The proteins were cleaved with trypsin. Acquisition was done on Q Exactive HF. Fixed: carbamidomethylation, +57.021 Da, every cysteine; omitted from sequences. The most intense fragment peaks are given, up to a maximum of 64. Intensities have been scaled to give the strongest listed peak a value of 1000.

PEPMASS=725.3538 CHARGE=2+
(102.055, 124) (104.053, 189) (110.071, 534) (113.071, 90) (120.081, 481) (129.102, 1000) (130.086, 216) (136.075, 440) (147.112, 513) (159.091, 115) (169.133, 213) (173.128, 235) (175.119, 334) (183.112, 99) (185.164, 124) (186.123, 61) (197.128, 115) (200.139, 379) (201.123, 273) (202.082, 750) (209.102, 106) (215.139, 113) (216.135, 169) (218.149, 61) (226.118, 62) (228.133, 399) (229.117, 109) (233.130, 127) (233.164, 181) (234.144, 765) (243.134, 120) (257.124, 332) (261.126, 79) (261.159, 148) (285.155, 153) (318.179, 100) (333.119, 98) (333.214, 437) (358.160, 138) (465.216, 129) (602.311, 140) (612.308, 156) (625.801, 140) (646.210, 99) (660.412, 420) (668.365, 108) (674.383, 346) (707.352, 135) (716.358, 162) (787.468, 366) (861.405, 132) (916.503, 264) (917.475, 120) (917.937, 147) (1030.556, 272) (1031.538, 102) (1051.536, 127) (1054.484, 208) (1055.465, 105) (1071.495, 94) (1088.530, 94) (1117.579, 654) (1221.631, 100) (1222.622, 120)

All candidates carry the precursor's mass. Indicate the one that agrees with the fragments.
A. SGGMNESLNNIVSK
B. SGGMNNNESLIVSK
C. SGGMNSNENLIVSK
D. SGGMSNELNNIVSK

D; SGGMSNELNNIVSK. The counts of b and y ions that match are 8 for A, 6 for B, 7 for C and 10 for D.

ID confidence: 99%
What each peak is: 102.055 [imm. E] | 104.053 [imm. M] | 129.102 [y1-H2O+] | 130.086 [y1-NH3+] | 147.112 [y1+] | 202.082 [b3+] | 216.135 [y2-H2O+] | 234.144 [y2+] | 333.119 [b4+] | 333.214 [y3+] | 646.210 [b7-NH3+] | 674.383 [y6+] | 716.358 [precursor-H2O++] | 787.468 [y7+] | 916.503 [y8+] | 1030.556 [y9+] | 1117.579 [y10+]